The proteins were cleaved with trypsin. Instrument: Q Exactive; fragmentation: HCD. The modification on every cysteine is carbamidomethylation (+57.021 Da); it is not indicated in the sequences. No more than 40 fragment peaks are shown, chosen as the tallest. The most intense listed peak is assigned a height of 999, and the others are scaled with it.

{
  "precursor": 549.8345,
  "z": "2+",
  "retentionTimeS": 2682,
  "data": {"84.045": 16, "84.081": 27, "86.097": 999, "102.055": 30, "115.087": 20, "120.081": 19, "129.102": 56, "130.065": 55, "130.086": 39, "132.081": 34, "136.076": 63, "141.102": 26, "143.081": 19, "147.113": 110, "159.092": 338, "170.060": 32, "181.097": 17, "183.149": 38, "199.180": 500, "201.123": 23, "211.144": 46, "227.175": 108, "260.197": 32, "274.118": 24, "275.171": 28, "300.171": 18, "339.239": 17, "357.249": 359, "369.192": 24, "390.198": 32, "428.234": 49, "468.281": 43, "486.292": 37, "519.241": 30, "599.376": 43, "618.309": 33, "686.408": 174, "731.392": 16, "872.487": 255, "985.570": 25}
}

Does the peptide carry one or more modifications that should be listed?
No modification to report.

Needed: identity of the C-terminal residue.
Lysine, i.e. K.

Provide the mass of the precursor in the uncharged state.
Subtract 1.00728 from the m/z and multiply the result by 2: 1097.654 Da.

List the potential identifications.
LLWSLEPLK - 0.99

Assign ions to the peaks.
147.113 [y1 +K] | 260.197 [y2 +L] | 357.249 [y3 +P] | 486.292 [y4 +E] | 599.376 [y5 +L] | 686.408 [y6 +S] | 872.487 [y7 +W] | 985.570 [y8 +L] | 227.175 [b2 +LL] | 129.102 [y1-H2O] | 130.086 [y1-NH3] | 339.239 [y3-H2O] | 468.281 [y4-H2O] | 428.234 [y7-NH3++] | 199.180 [a2] | 183.149 [internal PL-CO] | 201.123 [internal SL] | 211.144 [internal PL] | 274.118 [internal WS] | 300.171 [internal LW] | 84.045 [imm E-H2O] | 84.081 [imm K-NH3] | 86.097 [imm L/I] | 102.055 [imm E] | 159.092 [imm W]